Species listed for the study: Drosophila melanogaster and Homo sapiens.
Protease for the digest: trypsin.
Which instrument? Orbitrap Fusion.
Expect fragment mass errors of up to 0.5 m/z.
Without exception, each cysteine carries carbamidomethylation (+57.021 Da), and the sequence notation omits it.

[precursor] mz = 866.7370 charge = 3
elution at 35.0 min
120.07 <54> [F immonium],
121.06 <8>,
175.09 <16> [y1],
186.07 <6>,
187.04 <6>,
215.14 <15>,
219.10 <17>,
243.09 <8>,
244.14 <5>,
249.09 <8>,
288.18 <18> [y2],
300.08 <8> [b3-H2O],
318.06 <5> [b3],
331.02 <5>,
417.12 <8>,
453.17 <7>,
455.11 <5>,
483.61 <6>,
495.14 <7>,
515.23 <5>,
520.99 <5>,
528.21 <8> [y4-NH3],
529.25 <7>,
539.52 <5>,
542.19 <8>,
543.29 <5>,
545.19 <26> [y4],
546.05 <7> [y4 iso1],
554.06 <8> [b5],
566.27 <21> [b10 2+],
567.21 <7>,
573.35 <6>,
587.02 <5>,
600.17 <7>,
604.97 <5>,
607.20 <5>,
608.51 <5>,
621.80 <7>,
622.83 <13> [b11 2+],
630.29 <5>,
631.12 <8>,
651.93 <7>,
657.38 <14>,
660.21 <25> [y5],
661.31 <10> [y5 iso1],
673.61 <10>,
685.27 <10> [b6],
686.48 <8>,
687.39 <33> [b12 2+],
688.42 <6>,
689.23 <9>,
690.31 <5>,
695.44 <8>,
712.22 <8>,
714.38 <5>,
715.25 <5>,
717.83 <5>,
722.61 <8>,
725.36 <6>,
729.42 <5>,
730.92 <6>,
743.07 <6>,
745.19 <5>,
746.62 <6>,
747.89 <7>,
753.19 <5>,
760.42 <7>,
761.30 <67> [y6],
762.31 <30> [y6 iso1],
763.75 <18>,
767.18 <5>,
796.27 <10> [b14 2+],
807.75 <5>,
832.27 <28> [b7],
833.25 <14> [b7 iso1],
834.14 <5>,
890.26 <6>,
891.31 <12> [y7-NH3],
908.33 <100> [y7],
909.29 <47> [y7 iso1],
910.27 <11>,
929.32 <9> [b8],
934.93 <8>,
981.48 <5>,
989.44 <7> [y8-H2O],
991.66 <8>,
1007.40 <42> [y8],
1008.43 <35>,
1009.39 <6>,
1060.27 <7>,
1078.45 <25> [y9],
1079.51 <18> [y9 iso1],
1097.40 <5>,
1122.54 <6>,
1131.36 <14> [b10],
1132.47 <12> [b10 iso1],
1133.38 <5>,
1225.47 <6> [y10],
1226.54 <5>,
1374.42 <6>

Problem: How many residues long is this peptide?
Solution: It contains 22 residues.

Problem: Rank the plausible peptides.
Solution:
* AMDVHMFPSDLEFAVFTDQEIR | high, 99%

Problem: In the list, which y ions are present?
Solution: y1, y2, y4, y5, y6, y7, y8, y9 and y10.

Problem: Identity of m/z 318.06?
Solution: The annotation at m/z 318.06 is b3, which stands for the first 3 residues (AMD), charge 1+.

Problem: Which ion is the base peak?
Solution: The peak at m/z 908.33 comes from y7, that is, the last 7 residues (FTDQEIR), charge 1+.